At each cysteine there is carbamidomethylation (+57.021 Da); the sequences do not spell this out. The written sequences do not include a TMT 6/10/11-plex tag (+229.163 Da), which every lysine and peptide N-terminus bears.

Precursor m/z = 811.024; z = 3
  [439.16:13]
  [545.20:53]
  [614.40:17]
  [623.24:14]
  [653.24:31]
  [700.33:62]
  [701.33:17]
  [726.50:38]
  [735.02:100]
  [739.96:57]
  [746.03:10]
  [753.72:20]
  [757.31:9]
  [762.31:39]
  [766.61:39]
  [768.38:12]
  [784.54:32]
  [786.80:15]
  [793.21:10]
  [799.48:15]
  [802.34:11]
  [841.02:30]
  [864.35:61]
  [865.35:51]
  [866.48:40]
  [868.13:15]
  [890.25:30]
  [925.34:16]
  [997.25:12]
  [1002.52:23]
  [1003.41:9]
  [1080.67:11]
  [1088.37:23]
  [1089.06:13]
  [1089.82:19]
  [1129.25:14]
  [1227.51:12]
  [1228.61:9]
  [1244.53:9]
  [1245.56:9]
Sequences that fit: {"NPQMPQYSS[Phospho]PQPGSALS[Phospho]PR": "leaning", "NPQMPQYS[Phospho]SPQPGSALS[Phospho]PR": "doubtful"}
Protein: AT-rich interactive domain-containing protein 1A (ARID1A, O14497) | Position in protein: 756-774 | Organism: Homo sapiens
Fragment annotation for the first candidate: 439.16 is y3, 545.20 is y10^2, 623.24 is y5, 700.33 is b4, 701.33 is b4 13C, 753.72 is y13^2, 784.54 is b11^2, 864.35 is y8, 925.34 is b6, 997.25 is b16^2, 1080.67 is b17^2, 1088.37 is b7, 1129.25 is b18^2, 1244.53 is b9-98, 1245.56 is b9-98 13C

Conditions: The sample originates from Homo sapiens. The sample: strain: HEK293T; material: cells; extract: phosphopeptide enrichment (Fe-NTA); fraction: 4. Digestion of the proteins employed trypsin. Precursors were fragmented using CID; instrument: Orbitrap Fusion Lumos. The fragment scans are low resolution (about ±0.5 m/z).